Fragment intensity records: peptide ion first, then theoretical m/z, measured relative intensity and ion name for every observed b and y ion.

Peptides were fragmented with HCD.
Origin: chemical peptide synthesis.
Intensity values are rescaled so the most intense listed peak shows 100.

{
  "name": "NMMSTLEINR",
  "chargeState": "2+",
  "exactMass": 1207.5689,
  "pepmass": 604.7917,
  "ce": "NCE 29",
  "productMz": [175.119, 246.091, 289.162, 377.131, 402.246, 531.289, 644.373, 745.420, 832.452, 963.493],
  "height": [7, 48, 7, 28, 13, 24, 26, 28, 94, 100],
  "annotation": ["y1+", "b2+", "y2+", "b3+", "y3+", "y4+", "y5+", "y6+", "y7+", "y8+"]
}

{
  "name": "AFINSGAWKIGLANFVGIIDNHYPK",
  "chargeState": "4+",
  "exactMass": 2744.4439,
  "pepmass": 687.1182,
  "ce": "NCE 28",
  "productMz": [147.113, 219.113, 220.115, 244.166, 329.669, 332.197, 407.229, 443.725, 446.240, 500.267, 528.777, 533.272, 544.288, 573.309, 578.311, 633.688, 651.846, 658.331, 661.330, 665.369, 695.714, 708.867, 719.393, 722.391, 738.400, 744.386, 767.411, 773.358, 795.925, 800.928, 805.425, 829.438, 843.120, 873.970, 885.981, 886.442, 892.143, 950.028, 999.526, 1043.068, 1056.547, 1145.610, 1155.616, 1416.727],
  "height": [2, 72, 10, 12, 2, 11, 7, 4, 4, 5, 15, 2, 2, 2, 12, 3, 6, 5, 2, 5, 5, 11, 4, 4, 17, 12, 35, 13, 3, 5, 91, 20, 100, 3, 11, 28, 6, 4, 8, 3, 37, 2, 9, 2],
  "annotation": ["y1+", "b2+", "y5+++", "y2+", "y5++", "b3+", "y3+", "y7++", "b4+", "y8++", "y9++", "b5+", "y4+", "b11++", "y10++", "y17+++", "y11++", "y5+", "b7+", "b13++", "y18+++", "y12++", "y19+++", "b14++", "y20+++", "y13++", "y21+++", "y6+", "b15++", "y14++", "y22+++", "y15++", "y23+++", "b17++", "y16++", "y7+", "y24+++", "y17++", "y8+", "y18++", "y9+", "b11+", "y10+", "y12+"]
}

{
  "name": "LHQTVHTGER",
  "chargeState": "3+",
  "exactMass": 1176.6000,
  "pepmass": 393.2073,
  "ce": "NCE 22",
  "productMz": [175.119, 251.150, 300.148, 349.683, 358.696, 361.183, 400.206, 462.231, 464.236, 532.765, 579.325, 599.290],
  "height": [7, 90, 46, 9, 27, 33, 14, 66, 100, 73, 9, 10],
  "annotation": ["y1+", "b2+", "y5++", "y6++", "b6++", "y3+", "y7++", "y4+", "y8++", "y9++", "b5+", "y5+"]
}

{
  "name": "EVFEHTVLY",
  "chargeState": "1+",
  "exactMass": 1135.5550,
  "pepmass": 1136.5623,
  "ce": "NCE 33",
  "productMz": [229.118, 295.165, 376.187, 505.229, 632.340, 642.288, 743.336, 761.383, 842.404, 908.451, 955.488],
  "height": [13, 4, 9, 15, 19, 70, 100, 3, 44, 2, 25],
  "annotation": ["b2+", "y2+", "b3+", "b4+", "y5+", "b5+", "b6+", "y6+", "b7+", "y7+", "b8+"]
}

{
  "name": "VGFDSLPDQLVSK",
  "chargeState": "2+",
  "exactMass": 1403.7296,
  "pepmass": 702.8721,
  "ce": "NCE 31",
  "productMz": [147.113, 157.097, 234.145, 304.166, 333.213, 393.721, 419.193, 446.297, 506.225, 574.356, 619.309, 689.383, 786.436, 899.520, 986.552, 1072.531, 1101.579, 1305.668],
  "height": [11, 7, 11, 3, 5, 3, 12, 4, 5, 6, 4, 4, 100, 13, 18, 2, 15, 7],
  "annotation": ["y1+", "b2+", "y2+", "b3+", "y3+", "y7++", "b4+", "y4+", "b5+", "y5+", "b6+", "y6+", "y7+", "y8+", "y9+", "b10+", "y10+", "y12+"]
}

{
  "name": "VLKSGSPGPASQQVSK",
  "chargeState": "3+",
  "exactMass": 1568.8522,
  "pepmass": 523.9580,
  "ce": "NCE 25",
  "productMz": [147.113, 213.160, 234.145, 333.213, 335.200, 363.711, 412.237, 422.730, 447.756, 461.272, 491.272, 499.767, 572.340, 589.330, 668.865, 669.393, 676.362, 712.381, 726.414, 735.899, 747.400, 844.452, 901.474],
  "height": [26, 11, 11, 7, 5, 13, 7, 100, 12, 5, 7, 32, 14, 7, 19, 18, 41, 23, 50, 17, 26, 16, 7],
  "annotation": ["y1+", "b2+", "y2+", "y3+", "b7++", "b8++", "b9++", "y8++", "b10++", "y4+", "b11++", "y10++", "b6+", "y5+", "b14++", "b7+", "y6+", "b15++", "b8+", "y15++", "y7+", "y8+", "y9+"]
}

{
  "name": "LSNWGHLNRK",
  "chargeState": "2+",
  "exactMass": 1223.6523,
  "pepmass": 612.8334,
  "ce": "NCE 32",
  "productMz": [147.113, 201.123, 303.214, 315.166, 334.204, 362.714, 417.257, 455.754, 501.246, 512.775, 530.341, 539.781, 556.291, 558.267, 667.400, 695.326, 724.421, 808.410, 910.501, 922.453, 1024.544, 1111.576],
  "height": [11, 12, 7, 20, 10, 7, 24, 34, 6, 46, 30, 17, 82, 4, 31, 9, 100, 5, 35, 2, 18, 7],
  "annotation": ["y1+", "b2+", "y2+", "b3+", "y5++", "y6++", "y3+", "y7++", "b4+", "y8++", "y4+", "b9++", "y9++", "b5+", "y5+", "b6+", "y6+", "b7+", "y7+", "b8+", "y8+", "y9+"]
}

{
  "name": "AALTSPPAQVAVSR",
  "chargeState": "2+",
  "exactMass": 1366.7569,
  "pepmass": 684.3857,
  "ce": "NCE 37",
  "productMz": [143.081, 175.119, 256.166, 357.213, 414.240, 432.257, 462.767, 531.325, 659.383, 730.421, 827.473, 924.526, 1011.558, 1112.606],
  "height": [15, 8, 10, 7, 8, 9, 60, 6, 8, 12, 45, 100, 49, 27],
  "annotation": ["b2+", "y1+", "b3+", "b4+", "y8++", "y4+", "y9++", "y5+", "y6+", "y7+", "y8+", "y9+", "y10+", "y11+"]
}

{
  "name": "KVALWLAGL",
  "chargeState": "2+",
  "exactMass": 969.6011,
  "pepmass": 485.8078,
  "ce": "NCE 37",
  "productMz": [132.102, 189.123, 228.171, 260.160, 299.208, 299.689, 356.231, 373.245, 412.292, 559.324, 598.371, 711.455, 782.492, 839.514],
  "height": [84, 100, 3, 13, 10, 3, 2, 3, 19, 1, 39, 21, 6, 3],
  "annotation": ["y1+", "y2+", "b2+", "y3+", "b3+", "b5++", "b6++", "y4+", "b4+", "y5+", "b5+", "b6+", "b7+", "b8+"]
}

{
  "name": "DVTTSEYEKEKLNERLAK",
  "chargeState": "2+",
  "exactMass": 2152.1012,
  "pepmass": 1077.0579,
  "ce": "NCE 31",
  "productMz": [215.103, 316.150, 487.335, 616.378, 730.421, 760.925, 843.505, 868.963, 911.945, 919.486, 970.010, 971.600, 1004.005, 1019.544, 1100.642, 1182.516, 1228.737, 1357.780, 1423.695, 1520.843, 1736.918],
  "height": [36, 18, 23, 15, 51, 39, 57, 39, 21, 72, 100, 60, 66, 60, 74, 28, 72, 57, 20, 51, 23],
  "annotation": ["b2+", "b3+", "y4+", "y5+", "y6+", "y12++", "y7+", "y14++", "b15++", "y15++", "y16++", "y8+", "b17++", "y17++", "y9+", "b10+", "y10+", "y11+", "b12+", "y12+", "y14+"]
}

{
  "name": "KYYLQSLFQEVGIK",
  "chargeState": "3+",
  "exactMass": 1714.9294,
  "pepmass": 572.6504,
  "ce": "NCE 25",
  "productMz": [147.113, 260.197, 284.660, 292.166, 317.218, 337.198, 348.689, 392.205, 410.732, 416.287, 448.747, 455.229, 467.274, 510.790, 522.282, 545.329, 568.313, 574.819, 631.361, 650.832, 673.388, 696.372, 700.366, 728.877, 783.404, 785.419, 794.424, 820.456, 896.488, 933.540, 1020.572, 1043.556, 1171.615, 1300.657, 1456.747],
  "height": [7, 2, 1, 1, 11, 5, 9, 11, 29, 9, 3, 6, 5, 2, 2, 22, 18, 1, 1, 3, 53, 13, 1, 1, 42, 5, 1, 100, 32, 8, 15, 4, 1, 1, 1],
  "annotation": ["y1+", "y2+", "b4++", "b2+", "y3+", "y6++", "b5++", "b6++", "y7++", "y4+", "b7++", "b3+", "y8++", "y9++", "b8++", "y5+", "b4+", "y10++", "y11++", "b10++", "y6+", "b5+", "b11++", "b12++", "b6+", "b13++", "y13++", "y7+", "b7+", "y8+", "y9+", "b8+", "b9+", "b10+", "b12+"]
}

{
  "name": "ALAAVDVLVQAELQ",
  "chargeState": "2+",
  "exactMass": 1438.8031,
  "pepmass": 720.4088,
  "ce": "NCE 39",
  "productMz": [147.076, 185.128, 256.166, 260.160, 327.203, 541.298, 640.366, 687.367, 753.451, 800.451, 899.520],
  "height": [100, 31, 26, 24, 25, 16, 12, 46, 12, 60, 81],
  "annotation": ["y1+", "b2+", "b3+", "y2+", "b4+", "b6+", "b7+", "y6+", "b8+", "y7+", "y8+"]
}